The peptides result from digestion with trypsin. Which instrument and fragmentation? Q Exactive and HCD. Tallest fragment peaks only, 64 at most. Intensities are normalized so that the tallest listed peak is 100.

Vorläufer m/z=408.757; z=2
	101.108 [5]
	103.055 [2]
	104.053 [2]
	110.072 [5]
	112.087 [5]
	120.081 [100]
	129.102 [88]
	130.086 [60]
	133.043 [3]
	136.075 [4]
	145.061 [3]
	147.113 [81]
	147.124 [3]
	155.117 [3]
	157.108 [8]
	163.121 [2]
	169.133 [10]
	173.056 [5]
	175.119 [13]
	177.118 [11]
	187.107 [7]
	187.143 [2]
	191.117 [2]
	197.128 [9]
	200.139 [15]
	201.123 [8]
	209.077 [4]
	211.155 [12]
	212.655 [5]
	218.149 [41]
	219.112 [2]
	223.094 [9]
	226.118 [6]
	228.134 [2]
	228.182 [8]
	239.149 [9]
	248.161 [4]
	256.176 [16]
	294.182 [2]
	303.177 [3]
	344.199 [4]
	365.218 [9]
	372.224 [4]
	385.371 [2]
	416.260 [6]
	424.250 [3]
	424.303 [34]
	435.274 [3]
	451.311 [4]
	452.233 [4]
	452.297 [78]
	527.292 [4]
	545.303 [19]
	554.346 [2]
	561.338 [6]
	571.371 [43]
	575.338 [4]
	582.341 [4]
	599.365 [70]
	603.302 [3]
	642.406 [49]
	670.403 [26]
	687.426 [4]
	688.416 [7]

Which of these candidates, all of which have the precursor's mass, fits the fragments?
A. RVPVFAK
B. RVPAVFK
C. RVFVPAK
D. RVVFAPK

A: RVPVFAK.

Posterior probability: 95%
Peak labels: 120.081 = imm. F | 129.102 = y1-H2O+ | 147.113 = y1+ | 452.297 = b4+ | 599.365 = b5+ | 130.086 = y1-NH3+ | 642.406 = a6+ | 571.371 = a5+ | 218.149 = y2+ | 424.303 = a4+ | 670.403 = b6+ | 256.176 = b2+ | 200.139 = y2-H2O+ | 169.133 = int. VP-CO | 239.149 = b2-NH3+ | 365.218 = y3+ | 197.128 = int. VP | 201.123 = y2-NH3+ | 228.182 = a2+ | 561.338 = y5+ | 101.108 = imm. K | 112.087 = imm. R-NH3 | 344.199 = int. PVF | 582.341 = b5-NH3+ | 435.274 = b4-NH3+ | 219.112 = int. FA | 191.117 = int. FA-CO